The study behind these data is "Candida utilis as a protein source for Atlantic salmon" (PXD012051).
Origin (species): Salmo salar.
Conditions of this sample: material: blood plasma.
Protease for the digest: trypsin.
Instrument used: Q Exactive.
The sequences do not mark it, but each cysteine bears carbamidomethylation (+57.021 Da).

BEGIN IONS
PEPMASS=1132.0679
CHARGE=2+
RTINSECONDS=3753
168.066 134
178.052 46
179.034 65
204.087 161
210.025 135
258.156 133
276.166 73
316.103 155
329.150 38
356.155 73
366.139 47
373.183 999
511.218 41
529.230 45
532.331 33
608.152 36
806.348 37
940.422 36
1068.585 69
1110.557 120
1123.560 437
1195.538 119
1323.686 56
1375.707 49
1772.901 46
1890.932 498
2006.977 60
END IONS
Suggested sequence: RTN(+0.98)GGNNPQPGTPPAPSSPFLR
Estimated probability: 60%
Alternatives: other, 40%
Measured neutral mass: 2262.121 Da
Peak assignments: 258.156 [b(2)+], 356.155 [b(3)-NH3+], 373.183 [b(3)+], 532.331 [y(4)+], 940.422 [b(9)+], 1068.585 [y(10)+], 1123.560 [precursor-NH3++], 1195.538 [b(12)+], 1323.686 [y(13)+], 1890.932 [y(19)+]